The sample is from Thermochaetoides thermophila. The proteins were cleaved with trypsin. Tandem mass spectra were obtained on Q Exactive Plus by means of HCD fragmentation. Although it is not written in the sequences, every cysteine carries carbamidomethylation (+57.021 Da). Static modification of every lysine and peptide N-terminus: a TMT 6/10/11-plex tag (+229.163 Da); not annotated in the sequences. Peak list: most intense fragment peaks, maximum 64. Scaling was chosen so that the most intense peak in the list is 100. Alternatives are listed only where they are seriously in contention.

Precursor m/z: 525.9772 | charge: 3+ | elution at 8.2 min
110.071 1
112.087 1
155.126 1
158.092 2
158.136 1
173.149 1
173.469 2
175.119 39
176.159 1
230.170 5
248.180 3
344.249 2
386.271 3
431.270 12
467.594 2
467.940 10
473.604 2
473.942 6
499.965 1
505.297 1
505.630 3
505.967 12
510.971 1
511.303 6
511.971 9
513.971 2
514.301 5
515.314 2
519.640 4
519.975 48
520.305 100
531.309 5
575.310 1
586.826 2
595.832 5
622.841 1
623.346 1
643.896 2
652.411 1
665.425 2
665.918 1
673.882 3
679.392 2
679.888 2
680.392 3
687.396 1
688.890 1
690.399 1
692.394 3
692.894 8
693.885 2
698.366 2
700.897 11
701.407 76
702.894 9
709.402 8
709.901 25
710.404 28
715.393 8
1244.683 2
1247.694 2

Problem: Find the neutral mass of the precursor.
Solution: With 1.00728 as the proton mass, (m/z − 1.00728) × 3 = 1574.910 Da.

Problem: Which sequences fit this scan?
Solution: REAETLKDR
Estimated probability: 98%
Close rivals: none

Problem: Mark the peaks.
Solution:
mz,ion
112.087,R-NH3 immonium
158.092,y1-NH3
175.119,y1
230.170,whole tag
386.271,b1
431.270,y5²⁺
515.314,b2
519.975,p-H2O³⁺
520.305,p-NH3³⁺
531.309,y7²⁺
586.826,y8-H2O²⁺
595.832,y8²⁺
643.896,b7²⁺
687.396,a4
692.894,b8-NH3²⁺
698.366,b4-NH3
701.407,b8²⁺
715.393,b4